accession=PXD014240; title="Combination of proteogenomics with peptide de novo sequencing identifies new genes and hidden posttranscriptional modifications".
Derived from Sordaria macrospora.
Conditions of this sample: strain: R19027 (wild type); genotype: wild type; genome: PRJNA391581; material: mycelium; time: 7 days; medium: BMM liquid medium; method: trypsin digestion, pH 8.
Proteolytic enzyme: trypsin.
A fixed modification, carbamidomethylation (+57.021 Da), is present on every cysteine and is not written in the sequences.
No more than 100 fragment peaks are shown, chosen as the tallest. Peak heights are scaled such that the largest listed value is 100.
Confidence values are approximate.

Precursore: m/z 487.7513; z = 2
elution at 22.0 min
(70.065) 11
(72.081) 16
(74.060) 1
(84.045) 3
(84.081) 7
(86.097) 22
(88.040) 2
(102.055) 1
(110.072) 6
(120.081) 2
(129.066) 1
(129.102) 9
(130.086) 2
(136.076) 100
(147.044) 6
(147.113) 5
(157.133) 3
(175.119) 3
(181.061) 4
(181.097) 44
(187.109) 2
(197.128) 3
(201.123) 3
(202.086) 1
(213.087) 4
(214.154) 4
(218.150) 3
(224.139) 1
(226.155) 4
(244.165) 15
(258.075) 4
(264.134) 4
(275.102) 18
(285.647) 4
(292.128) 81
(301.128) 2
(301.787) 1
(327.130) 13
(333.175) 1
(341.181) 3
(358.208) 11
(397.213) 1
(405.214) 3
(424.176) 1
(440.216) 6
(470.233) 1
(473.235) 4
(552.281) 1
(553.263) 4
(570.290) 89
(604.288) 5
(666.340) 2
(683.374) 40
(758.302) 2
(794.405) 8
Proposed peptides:
#1 YQIPDNPK: very strong, 99%
Molecular formula: C44H67N11O14
Monoisotopic mass: 973.4869 Da
Precursor mass error: +1.2 ppm
Explained intensity: 80%
Backbone bonds with an ion: 6 of 7
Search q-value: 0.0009
Taxon: Sordaria macrospora
Precursor neutral mass: 973.488 Da
Specificity: one end was not made by the enzyme
What each peak is:
mz,ion
70.065,imm(P)
84.045,imm(Q-NH3)
84.081,imm(K-NH3)
86.097,imm(L/I)
88.040,imm(D)
129.102,y1-H2O
130.086,y1-NH3
136.076,imm(Y)
147.113,y1
213.087,PD internal
226.155,y2-H2O
244.165,y2
264.134,a2
275.102,b2-NH3
285.647,y5^2+
292.128,b2
327.130,PDN internal
341.181,y3-NH3
358.208,y3
397.213,y7-H2O^2+
405.214,b3
440.216,IPDN internal
473.235,y4
552.281,y5-H2O
553.263,y5-NH3
570.290,y5
666.340,y6-NH3
683.374,y6
794.405,y7-NH3